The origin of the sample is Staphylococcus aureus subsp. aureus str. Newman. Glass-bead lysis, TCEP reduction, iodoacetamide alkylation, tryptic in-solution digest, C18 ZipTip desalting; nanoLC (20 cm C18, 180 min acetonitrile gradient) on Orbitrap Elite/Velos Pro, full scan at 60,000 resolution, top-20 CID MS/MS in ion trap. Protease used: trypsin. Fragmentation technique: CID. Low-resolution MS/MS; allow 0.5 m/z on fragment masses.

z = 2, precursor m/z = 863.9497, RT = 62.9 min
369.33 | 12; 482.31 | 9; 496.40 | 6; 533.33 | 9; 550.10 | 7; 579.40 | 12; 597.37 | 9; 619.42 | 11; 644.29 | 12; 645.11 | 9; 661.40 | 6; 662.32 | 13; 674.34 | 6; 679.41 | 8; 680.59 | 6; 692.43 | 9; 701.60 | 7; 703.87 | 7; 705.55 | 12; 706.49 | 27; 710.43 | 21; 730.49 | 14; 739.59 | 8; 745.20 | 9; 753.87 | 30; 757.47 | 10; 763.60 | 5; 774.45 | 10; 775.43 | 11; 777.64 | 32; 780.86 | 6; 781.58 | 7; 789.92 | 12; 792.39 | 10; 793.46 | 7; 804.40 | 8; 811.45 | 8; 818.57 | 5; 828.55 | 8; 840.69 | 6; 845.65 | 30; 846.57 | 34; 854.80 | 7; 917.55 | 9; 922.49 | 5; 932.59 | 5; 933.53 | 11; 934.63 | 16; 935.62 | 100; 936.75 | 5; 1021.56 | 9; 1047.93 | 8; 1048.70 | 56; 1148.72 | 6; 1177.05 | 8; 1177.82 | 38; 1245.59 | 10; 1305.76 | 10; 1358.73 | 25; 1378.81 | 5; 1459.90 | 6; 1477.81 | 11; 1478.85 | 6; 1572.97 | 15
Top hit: GYSNQEIASASHITIK(+8.01)
Conf.: 99%
Mods: a heavy SILAC label on K16; Molecular formula: C68[13C]6H119N19[15N]2O26; Mass error: +4.1 ppm; Intensity explained: 66%; Backbone bonds with an ion: 13 of 15; From protein: Response regulator protein VraR (vraR, Q7A2Q1); Precursor neutral mass: 1725.885 Da; Residues whose order the peaks leave open: G1-Y2, A8-S9
Peaks accounted for:
| m/z | ion |
|---|---|
| 369.33 | y3 |
| 482.31 | y4 |
| 619.42 | y5 |
| 706.49 | y6 |
| 777.64 | y7 |
| 935.62 | y9 |
| 1048.70 | y10 |
| 1177.82 | y11 |
| 1305.76 | y12 |
| 710.43 | y13^2+ |
| 753.87 | y14^2+ |
| 679.41 | b6 |
| 792.39 | b7 |
| 1021.56 | b10 |
| 1245.59 | b12 |
| 1358.73 | b13 |
| 1459.90 | b14 |
| 730.49 | b14^2+ |
| 1572.97 | b15 |
| 917.55 | y9-H2O |
| 701.60 | y13-H2O^2+ |
| 533.33 | b5-NH3 |
| 661.40 | b6-H2O |
| 662.32 | b6-NH3 |
| 774.45 | b7-H2O |
| 775.43 | b7-NH3 |
| 932.59 | b9-H2O |
| 933.53 | b9-NH3 |
| 922.49 | a9 |
| 846.57 | y8-H2O or b8-NH3 |
| 936.75 | y9 isotope |